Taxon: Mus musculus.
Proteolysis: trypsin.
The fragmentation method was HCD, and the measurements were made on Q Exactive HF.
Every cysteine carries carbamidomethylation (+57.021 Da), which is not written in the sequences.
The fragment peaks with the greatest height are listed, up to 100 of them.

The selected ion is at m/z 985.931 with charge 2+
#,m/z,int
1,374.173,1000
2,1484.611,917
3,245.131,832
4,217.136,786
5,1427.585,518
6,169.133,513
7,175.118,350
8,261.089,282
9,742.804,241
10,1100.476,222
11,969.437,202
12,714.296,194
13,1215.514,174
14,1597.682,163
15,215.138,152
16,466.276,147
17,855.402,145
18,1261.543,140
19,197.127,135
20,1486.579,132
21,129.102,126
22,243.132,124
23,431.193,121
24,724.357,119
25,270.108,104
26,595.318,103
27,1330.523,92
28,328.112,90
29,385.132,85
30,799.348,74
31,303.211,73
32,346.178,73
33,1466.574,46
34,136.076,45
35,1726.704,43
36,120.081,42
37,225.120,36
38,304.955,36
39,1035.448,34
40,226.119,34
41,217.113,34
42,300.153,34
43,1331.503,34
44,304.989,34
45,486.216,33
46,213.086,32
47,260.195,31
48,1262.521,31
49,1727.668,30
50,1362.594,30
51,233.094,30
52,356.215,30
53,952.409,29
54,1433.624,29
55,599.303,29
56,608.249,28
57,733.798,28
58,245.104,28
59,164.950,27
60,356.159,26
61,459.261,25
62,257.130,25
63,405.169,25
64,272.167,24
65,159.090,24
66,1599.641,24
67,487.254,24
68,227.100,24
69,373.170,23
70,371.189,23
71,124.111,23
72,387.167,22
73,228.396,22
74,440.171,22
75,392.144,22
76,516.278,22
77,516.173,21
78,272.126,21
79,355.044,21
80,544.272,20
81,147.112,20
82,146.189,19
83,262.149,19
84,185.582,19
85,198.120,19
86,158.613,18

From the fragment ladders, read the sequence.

Precursor (2+) at m/z 985.931: neutral mass 1969.847 Da.

y series from the C-terminal end, starting value H2O + H+ (19.018):
y1 175.118: +156.100 = R
y2 303.211: +128.093 = K
y3 466.276: +163.065 = Y
y4 595.318: +129.042 = E
y5 724.357: +129.039 = E
y6 855.402: +131.045 = M
y7 969.437: +114.035 = N
y8 1100.476: +131.039 = M
y9 1215.514: +115.038 = D
y10 1330.523: +115.009 = D
y11 1427.585: +97.062 = P
y12 1484.611: +57.026 = G
y13 1597.682: +113.071 = L/I
MH+ minus the last y ion: 373.17 = a stretch that the mass alone does not identify

Starting from a proton (1.007), the b series reads from the N-terminus:
b2 245.131: +244.124 = a gap that could be F + P, or L/I + M
b3 374.173: +129.042 = E
b4 487.254: +113.081 = L/I
b5 544.272: +57.018 = G

Combined: [gap 244.124]ELGPDDMNMEEYKR. These steps give only the mass of each gap. Mass does not tell L from I, so L stands for either.

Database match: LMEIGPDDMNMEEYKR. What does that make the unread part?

LM weighs 244.125, for the gap of 244.124.
The peptide's calculated mass is 1969.858 Da.

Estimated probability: 0.99
Assignments:
  175.118 y1
  303.211 y2
  466.276 y3
  595.318 y4
  724.357 y5
  855.402 y6
  969.437 y7
  1100.476 y8
  1215.514 y9
  608.249 y9^2+
  1330.523 y10
  1427.585 y11
  714.296 y11^2+
  1484.611 y12
  742.804 y12^2+
  1597.682 y13
  799.348 y13^2+
  1726.704 y14
  245.131 b2
  374.173 b3
  487.254 b4
  544.272 b5
  952.409 y7-NH3
  1466.574 y12-H2O
  733.798 y12-H2O^2+
  356.159 b3-H2O
  217.136 a2
  346.178 a3
  459.261 a4
  516.278 a5
  213.086 internal PD
  215.138 internal EI-CO
  225.120 internal EI-H2O
  233.094 internal ME-CO
  243.132 internal EI
  261.089 internal ME
  270.108 internal GPD
  300.153 internal EIG
  328.112 internal PDD
  385.132 internal GPDD
  431.193 internal MEIG
  136.076 immonium Y